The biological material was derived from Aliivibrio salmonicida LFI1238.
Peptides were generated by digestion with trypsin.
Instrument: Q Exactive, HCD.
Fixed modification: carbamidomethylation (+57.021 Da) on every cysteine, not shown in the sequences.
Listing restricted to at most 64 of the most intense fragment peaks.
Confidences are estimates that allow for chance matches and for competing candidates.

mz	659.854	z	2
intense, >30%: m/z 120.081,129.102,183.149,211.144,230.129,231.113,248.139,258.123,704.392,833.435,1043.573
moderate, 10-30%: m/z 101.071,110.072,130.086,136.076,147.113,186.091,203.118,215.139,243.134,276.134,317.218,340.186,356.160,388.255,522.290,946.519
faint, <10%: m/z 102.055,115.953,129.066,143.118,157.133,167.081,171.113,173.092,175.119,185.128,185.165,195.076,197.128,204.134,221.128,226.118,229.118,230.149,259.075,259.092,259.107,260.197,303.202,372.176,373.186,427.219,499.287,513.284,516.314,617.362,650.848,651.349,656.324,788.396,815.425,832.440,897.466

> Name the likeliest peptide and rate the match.
QFPLESTQAGLK
Probability correct: 0.99
Runners-up: none in contention

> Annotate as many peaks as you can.
mz,ion
147.113,y1
260.197,y2
317.218,y3
388.255,y4
516.314,y5
617.362,y6
704.392,y7
833.435,y8
946.519,y9
1043.573,y10
522.290,y10²⁺
276.134,b2
373.186,b3
129.102,y1-H2O
130.086,y1-NH3
499.287,y5-NH3
815.425,y8-H2O
513.284,y10-H2O²⁺
258.123,b2-H2O
259.107,b2-NH3
356.160,b3-NH3
101.071,a1
248.139,a2
650.848,precursor-H2O²⁺
129.066,internal-AG
143.118,internal-GL-CO
171.113,internal-GL
183.149,internal-PL-CO
211.144,internal-PL
215.139,internal-LE-CO
243.134,internal-LE
340.186,internal-PLE
427.219,internal-PLES
656.324,internal-PLESTQ
102.055,imm E
120.081,imm F
651.349,precursor-H2O²⁺ 13C

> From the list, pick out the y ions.
y1, y2, y3, y4, y5, y6, y7, y8, y9 and y10.

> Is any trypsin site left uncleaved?
The peptide contains none.